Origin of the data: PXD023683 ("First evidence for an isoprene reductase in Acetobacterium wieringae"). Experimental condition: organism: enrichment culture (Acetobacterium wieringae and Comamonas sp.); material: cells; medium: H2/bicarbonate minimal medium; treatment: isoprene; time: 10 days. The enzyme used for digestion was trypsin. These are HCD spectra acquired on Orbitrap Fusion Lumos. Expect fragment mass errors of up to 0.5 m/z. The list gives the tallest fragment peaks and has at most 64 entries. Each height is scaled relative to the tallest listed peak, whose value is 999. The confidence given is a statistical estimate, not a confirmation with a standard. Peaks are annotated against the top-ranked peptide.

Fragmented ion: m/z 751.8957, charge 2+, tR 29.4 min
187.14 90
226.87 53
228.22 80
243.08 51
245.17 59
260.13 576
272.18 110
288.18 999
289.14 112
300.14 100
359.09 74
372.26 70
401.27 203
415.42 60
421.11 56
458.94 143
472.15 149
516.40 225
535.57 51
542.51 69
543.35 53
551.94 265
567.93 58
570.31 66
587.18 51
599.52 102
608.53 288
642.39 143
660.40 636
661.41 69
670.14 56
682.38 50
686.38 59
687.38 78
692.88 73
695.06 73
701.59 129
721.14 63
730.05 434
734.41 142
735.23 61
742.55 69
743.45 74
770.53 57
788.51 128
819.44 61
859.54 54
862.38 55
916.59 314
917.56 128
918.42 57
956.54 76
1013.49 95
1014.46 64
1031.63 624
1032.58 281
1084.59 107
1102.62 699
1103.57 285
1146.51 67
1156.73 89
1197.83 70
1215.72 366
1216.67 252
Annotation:
- y2-18, 228.22
- a2, 260.13
- b2, 288.18
- b3, 401.27
- y9(2+), 458.94
- y10(2+), 516.40
- y11(2+), 551.94
- b5-17, 570.31
- y12-18(2+), 599.52
- y12(2+), 608.53
- y6-18, 642.39
- y6, 660.40
- y6+i, 661.41
- a7, 687.38
- y13(2+), 701.59
- y7-18, 770.53
- y7, 788.51
- y8, 859.54
- y9, 916.59
- y9+i, 917.56
- y10-18 or a10, 1013.49
- y10, 1031.63
- y10+i, 1032.58
- y11-18, 1084.59
- y11, 1102.62
- y11+i, 1103.57
- b11, 1156.73
- y12-18, 1197.83
- y12, 1215.72
- y12+i, 1216.67
Call: TWLAN(deam)GAKPTDTVK, secure
Modified residues: deamidation on N5
Chemical formula: C67H107N17O22
Precursor mass error: -0.5 ppm
Share of listed intensity explained: 73%
Measured neutral mass: 1501.777 Da
Order taken from the database: P9-D11, T12-K14